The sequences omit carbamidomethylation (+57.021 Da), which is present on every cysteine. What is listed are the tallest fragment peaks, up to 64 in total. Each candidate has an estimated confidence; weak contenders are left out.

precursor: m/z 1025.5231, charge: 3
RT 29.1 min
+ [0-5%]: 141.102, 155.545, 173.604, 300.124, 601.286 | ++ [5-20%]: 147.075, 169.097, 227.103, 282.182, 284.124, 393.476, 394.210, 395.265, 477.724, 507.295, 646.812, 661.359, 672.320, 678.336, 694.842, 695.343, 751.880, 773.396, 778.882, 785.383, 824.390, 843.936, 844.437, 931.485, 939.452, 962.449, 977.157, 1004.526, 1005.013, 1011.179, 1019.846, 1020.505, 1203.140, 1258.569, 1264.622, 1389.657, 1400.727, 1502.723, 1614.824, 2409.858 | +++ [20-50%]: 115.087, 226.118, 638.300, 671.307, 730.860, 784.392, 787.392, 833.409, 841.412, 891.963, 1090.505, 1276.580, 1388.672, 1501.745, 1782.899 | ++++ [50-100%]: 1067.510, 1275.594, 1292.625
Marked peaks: 147.075 [y1] | 661.359 [y5] | 833.409 [y7] | 962.449 [y8] | 1090.505 [y9] | 1275.594 [y11] | 638.300 [y11²⁺] | 1388.672 [y12] | 694.842 [y12²⁺] | 1501.745 [y13] | 1614.824 [y14] | 1782.899 [y16] | 891.963 [y16²⁺] | 1004.526 [y18²⁺] | 671.307 [b6] | 784.392 [b7] | 841.412 [b8] | 1067.510 [b10] | 1292.625 [b12] | 646.812 [b12²⁺] | 1389.657 [b13] | 695.343 [b13²⁺] | 730.860 [b14²⁺] | 787.392 [b15²⁺] | 843.936 [b16²⁺] | 601.286 [y10-NH3²⁺] | 1258.569 [y11-NH3] | 824.390 [b8-NH3] | 778.882 [b15-NH3²⁺] | 1264.622 [a12] | 1019.846 [precursor-NH3³⁺] | 141.102 [int PA-CO] | 169.097 [int PA] | 226.118 [int PQ] | 227.103 [int PE] | 282.182 [int PAL] | 284.124 [int GPE] | 394.210 [int PQPA] | 395.265 [int PALL] | 844.437 [b16²⁺ 13C]
Rank 1: AREAQDLGPEPQPALLLGQQEGDRTKEQ [near certain]
Intensity explained: 82% | Cleavages seen: 15 of 27 | Protein: Sphingomyelin phosphodiesterase 2 (SMPD2, O60906) | Protein positions: 396-423 | Organism: Homo sapiens | Observed mass: 3073.547 Da

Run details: The sample was taken from Homo sapiens. Recorded for this sample: material: ejaculated spermatozoa. MS2 fragmentation method: HCD.